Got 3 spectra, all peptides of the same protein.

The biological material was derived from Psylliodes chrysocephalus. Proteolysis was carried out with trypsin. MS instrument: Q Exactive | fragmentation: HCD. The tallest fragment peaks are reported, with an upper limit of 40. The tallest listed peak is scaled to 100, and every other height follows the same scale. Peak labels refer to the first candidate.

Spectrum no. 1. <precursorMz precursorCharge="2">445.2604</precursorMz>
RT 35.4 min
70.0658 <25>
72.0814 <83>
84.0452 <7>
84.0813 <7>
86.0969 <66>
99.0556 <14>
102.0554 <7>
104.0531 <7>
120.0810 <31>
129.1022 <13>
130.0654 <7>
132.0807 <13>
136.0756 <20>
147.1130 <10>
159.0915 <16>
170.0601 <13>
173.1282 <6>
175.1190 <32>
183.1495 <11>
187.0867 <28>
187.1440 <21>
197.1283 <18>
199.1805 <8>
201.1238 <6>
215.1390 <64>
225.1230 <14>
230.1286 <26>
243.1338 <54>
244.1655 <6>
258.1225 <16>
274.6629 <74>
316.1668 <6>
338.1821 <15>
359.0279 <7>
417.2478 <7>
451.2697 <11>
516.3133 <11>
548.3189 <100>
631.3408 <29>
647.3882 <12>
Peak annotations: 175.1190 = y1 +R, 338.1821 = y2 +Y, 451.2697 = y3 +I, 548.3189 = y4 +P, 274.6629 = y4^2, 647.3882 = y5 +V, 243.1338 = b2 +EL, 225.1230 = b2-H2O, 102.0554 = a1, 215.1390 = a2, 197.1283 = internal VP, 70.0658 = imm. P, 72.0814 = imm. V, 84.0452 = imm. E-H2O, 86.0969 = imm. L/I, 136.0756 = imm. Y
Best match: ELVPIYR
Certainty: 0.99

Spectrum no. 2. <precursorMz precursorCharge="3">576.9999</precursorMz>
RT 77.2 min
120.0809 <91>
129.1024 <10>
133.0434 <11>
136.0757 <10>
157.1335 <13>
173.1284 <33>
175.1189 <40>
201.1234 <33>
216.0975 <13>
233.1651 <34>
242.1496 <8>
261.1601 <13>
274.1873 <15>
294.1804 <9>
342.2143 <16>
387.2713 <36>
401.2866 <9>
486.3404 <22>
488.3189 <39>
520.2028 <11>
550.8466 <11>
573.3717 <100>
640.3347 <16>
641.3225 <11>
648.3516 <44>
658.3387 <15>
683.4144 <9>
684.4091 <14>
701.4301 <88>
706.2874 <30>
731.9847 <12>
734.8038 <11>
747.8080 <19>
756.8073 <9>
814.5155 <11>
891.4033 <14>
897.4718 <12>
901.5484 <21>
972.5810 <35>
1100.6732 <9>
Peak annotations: 175.1189 = y1 +R, 274.1873 = y2 +V, 387.2713 = y3 +L, 486.3404 = y4 +V, 573.3717 = y5 +S, 701.4301 = y6 +Q, 814.5155 = y7 +L, 901.5484 = y8 +S, 972.5810 = y9 +A, 201.1234 = b2 +LS, 658.3387 = b6, 683.4144 = y6-H2O, 684.4091 = y6-NH3, 342.2143 = y6-H2O^2, 640.3347 = b6-H2O, 897.4718 = b9-H2O, 173.1284 = a2, 216.0975 = internal NT, 242.1496 = internal LQ
Best match: LSLENTVASLQSVLVR
Certainty: 0.99

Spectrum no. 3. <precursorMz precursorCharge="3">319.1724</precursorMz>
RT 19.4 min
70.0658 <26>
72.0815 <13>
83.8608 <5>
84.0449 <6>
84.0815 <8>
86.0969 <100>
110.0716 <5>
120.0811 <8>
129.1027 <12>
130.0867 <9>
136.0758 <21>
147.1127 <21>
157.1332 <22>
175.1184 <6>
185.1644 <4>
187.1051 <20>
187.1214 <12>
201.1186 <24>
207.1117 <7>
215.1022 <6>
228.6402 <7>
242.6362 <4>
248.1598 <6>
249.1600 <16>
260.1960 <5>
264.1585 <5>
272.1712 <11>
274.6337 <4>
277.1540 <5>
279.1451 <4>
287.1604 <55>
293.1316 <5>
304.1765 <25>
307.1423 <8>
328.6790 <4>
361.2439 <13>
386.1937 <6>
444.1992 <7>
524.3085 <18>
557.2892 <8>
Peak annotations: 147.1127 = y1 +K, 307.1423 = y2 +C(cam), 444.1992 = y3 +H, 557.2892 = y4 +L, 279.1451 = y4^2, 328.6790 = y5^2 +V, 386.1937 = y6^2 +D, 129.1027 = y1-H2O, 130.0867 = y1-NH3, 157.1332 = a2, 72.0815 = imm. V, 84.0815 = imm. K-NH3, 86.0969 = imm. L/I, 110.0716 = imm. H
Best match: AIDVLHC(cam)K
Certainty: 0.99

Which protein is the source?
Pyridoxal kinase (PSYICH_LOCUS14788, A0A9P0GHY6).

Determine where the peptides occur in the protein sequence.
ELVPIYR (12-18), AIDVLHCK (52-59), LSLENTVASLQSVLVR (128-143).

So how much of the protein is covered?
They cover 31 of 182 residues (17%).